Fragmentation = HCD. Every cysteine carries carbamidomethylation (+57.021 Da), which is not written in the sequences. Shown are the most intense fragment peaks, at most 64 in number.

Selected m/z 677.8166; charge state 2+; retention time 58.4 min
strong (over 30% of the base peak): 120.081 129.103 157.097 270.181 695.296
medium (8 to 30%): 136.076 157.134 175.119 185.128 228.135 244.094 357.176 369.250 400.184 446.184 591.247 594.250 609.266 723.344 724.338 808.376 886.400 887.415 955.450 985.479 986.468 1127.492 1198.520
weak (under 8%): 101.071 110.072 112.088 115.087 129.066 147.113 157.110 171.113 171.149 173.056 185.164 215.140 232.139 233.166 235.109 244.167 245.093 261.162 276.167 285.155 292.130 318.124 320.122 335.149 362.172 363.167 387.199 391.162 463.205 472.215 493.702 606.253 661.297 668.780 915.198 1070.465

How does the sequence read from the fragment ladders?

The precursor m/z of 677.8166 at charge 2+ translates to a neutral mass of 1353.619 Da.

From the C-terminus, the y series, with water plus one proton (19.018) as its origin:
y1 175.119: +156.101 = R
y2 335.149: +160.030 = C(+57.02)
y3 463.205: +128.056 = Q
y4 594.250: +131.045 = M
y5 695.296: +101.046 = T
y6 808.376: +113.080 = L/I
y7 955.450: +147.074 = F
y8 1070.465: +115.015 = D
y9 1127.492: +57.027 = G
y10 1198.520: +71.028 = A
Mass difference, last y ion to MH+: 156.11 = perhaps R, or G + V (order unknown)

b ions, from the N-terminus, starting at a proton (1.007):
b? 157.097: +156.090 = perhaps R, or G + V (order unknown)
b? 228.135: +71.038 = A
b? 285.155: +57.020 = G
b? 400.184: +115.029 = D

That gives <156.090>AGDFLTMQCR; these steps do not settle the rest. Leu and Ile weigh the same, so both are written L.

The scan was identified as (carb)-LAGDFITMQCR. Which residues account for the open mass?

The gap of 156.090 is (carb)-L, calculated 156.090.
The peptide's calculated mass is 1353.617 Da.

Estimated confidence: 0.99
Annotated peaks:
157.097 b1
129.103 a1
695.296 y5
120.081 immonium F
175.119 y1
244.094 int(AGD)
808.376 y6
228.135 b2
400.184 b4
955.450 y7
594.250 y4
1127.492 y9
1198.520 y10
446.184 y3-17
591.247 y10-17^2+
463.205 y3
318.124 y2-17
320.122 int(GDF)
335.149 y2
1070.465 y8
233.166 int(FI-28)
285.155 b3
391.162 int(AGDF)
173.056 int(GD)
215.140 int(IT)
101.071 immonium Q
261.162 int(FI)
129.066 int(AG)
112.088 immonium R-17